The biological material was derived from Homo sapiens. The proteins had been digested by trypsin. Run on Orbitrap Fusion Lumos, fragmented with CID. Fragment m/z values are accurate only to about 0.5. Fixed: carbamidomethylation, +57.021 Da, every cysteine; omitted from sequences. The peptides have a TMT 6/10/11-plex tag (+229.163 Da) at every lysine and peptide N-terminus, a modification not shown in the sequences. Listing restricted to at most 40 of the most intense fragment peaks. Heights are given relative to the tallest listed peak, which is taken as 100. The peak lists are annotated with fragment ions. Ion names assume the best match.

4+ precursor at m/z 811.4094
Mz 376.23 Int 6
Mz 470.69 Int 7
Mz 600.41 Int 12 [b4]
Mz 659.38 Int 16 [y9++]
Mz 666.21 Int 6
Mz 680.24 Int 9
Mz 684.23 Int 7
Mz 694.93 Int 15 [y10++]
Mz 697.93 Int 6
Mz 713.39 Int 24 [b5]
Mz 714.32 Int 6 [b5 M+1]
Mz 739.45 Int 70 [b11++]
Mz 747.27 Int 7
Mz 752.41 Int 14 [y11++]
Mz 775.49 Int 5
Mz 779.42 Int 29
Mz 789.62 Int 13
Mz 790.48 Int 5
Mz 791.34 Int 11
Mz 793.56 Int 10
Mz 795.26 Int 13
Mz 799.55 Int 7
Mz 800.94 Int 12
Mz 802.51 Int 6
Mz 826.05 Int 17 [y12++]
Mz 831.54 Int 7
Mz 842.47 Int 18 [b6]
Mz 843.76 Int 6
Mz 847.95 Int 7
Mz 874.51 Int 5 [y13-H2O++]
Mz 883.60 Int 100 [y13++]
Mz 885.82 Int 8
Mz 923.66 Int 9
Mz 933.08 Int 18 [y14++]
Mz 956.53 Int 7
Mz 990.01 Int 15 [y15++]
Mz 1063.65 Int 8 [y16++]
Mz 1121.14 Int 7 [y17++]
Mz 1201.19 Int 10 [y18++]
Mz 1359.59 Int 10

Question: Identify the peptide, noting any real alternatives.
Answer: AVSIIECDM(ox)NVDFDAPLGYKEPER
Match confidence: 99%

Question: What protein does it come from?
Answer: Ubiquitin recognition factor in ER-associated degradation protein 1 (UFD1, Q92890), residues 179 to 202.

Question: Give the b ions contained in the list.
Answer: b4, b5, b6 and b11.

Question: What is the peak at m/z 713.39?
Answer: m/z 713.39 = b5; the first 5 residues (AVSII), charge 1+.

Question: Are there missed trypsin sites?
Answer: Cleavage was missed after K20, for a total of 1.